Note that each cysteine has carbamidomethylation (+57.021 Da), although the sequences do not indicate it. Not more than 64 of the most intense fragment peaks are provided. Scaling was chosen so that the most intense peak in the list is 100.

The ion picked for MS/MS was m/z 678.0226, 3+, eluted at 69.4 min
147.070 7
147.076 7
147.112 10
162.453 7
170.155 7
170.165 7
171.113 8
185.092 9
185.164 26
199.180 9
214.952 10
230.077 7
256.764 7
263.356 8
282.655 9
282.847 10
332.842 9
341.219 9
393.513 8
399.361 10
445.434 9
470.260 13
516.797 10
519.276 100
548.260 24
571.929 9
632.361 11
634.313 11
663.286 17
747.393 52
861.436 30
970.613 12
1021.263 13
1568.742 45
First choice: VLQEVLLDNFNDLPSSTK
How sure: 0.90
PTMs: none
Elemental formula: C90H146N22O31
Monoisotopic mass: 2031.0524 Da
Precursor error: -3.2 ppm
Explained intensity: 50%
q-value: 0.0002
Precursor neutral mass: 2031.046 Da
Annotated peaks:
147.070 7 unassigned
147.076 7 unassigned
147.112 10 y1+
162.453 7 unassigned
170.155 7 unassigned
170.165 7 unassigned
171.113 8 unassigned
185.092 9 internal-PS
185.164 26 a2+
199.180 9 unassigned
214.952 10 unassigned
230.077 7 internal-DN
256.764 7 unassigned
263.356 8 unassigned
282.655 9 unassigned
282.847 10 unassigned
332.842 9 unassigned
341.219 9 b3+
393.513 8 unassigned
399.361 10 unassigned
445.434 9 unassigned
470.260 13 b4+
516.797 10 unassigned
519.276 100 y5+
548.260 24 unassigned
571.929 9 unassigned
632.361 11 y6+
634.313 11 unassigned
663.286 17 unassigned
747.393 52 y7+
861.436 30 y8+
970.613 12 unassigned
1021.263 13 unassigned
1568.742 45 unassigned

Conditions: Material from Schistosoma mansoni was analysed. Experimental condition: material: esophageal fragment of adult worm; time: adult, 45 days after mouse infection. The protein sample was treated with trypsin for digestion. Measured on Q Exactive HF.